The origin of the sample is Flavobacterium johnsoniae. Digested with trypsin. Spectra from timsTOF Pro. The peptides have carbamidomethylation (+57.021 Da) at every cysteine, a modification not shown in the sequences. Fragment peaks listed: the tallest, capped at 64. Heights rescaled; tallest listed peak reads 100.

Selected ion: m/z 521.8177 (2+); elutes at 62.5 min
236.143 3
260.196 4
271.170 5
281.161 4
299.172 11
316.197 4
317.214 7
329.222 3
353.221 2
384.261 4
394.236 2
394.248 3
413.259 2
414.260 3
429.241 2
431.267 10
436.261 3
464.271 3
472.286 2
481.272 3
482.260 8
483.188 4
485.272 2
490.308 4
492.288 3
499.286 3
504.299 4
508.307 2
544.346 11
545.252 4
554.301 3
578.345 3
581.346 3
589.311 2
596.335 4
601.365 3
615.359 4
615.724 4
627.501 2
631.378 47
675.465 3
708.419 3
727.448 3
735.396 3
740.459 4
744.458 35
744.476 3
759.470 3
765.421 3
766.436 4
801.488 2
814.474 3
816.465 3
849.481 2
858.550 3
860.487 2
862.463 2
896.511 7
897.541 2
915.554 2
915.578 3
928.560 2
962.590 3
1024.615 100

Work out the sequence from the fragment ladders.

Charge 2+ and m/z 521.8177 put the neutral mass of the precursor at 1041.621 Da.

For the y series, read from the C-terminus and start from water plus a proton (19.018):
y2 260.196: +241.178 = a gap, perhaps K + L/I
y3 317.214: +57.018 = G
y4 431.267: +114.053 = N
y5 544.346: +113.079 = L/I
y6 631.378: +87.032 = S
y7 744.458: +113.080 = L/I
The last y ion falls 298.17 short of MH+, which corresponds to an unresolved gap

b-ion series, N-terminus onward, starting at 1.007 (a proton):
b? 299.172: +298.165 = an unresolved gap
b? 499.286: +200.114 = a gap, perhaps L/I + S, or T + V
b? 896.511: +397.225 = an unresolved gap
Delta (MH+ - H2O - last b): 128.11 = K

Across the two ladders, b 896.511 to the complement of y 260.196: 113.07 = L/I

Sequence with mass gaps: <298.165>LSLNGLK. Any L could be I.

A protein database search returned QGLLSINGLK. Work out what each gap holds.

Gap 298.165 -> QGL (298.164)
Its calculated mass is 1041.618 Da, and the precursor gives 1041.621.

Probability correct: 0.99
Annotation: y2 (260.196) | b3-H2O (281.161) | b3 (299.172) | y6 2+ (316.197) | y3 (317.214) | b4-H2O (394.248) | y4 (431.267) | b5-H2O (481.272) | b5-NH3 (482.260) | b5 (499.286) | y5 (544.346) | y6 (631.378) | y7-NH3 (727.448) | y7 (744.458) | b8-H2O (765.421) | b9 (896.511) | y9-NH3 (897.541)